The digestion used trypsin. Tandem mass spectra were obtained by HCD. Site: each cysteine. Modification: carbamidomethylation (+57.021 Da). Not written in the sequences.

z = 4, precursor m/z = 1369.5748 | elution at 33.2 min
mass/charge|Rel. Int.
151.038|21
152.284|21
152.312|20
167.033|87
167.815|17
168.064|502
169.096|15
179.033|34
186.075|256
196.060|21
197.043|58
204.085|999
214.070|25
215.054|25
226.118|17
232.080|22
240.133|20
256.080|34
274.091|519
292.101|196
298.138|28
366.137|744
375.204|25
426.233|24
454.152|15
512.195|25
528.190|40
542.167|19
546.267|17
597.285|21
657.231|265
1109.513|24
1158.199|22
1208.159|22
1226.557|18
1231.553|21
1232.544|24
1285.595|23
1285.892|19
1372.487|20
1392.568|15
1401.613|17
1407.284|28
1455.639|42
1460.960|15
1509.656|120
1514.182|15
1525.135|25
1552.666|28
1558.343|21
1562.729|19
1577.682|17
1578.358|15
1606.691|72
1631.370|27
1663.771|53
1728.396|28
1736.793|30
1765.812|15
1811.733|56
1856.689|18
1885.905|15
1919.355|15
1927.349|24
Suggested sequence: not identified
Neutral mass: 5474.270 Da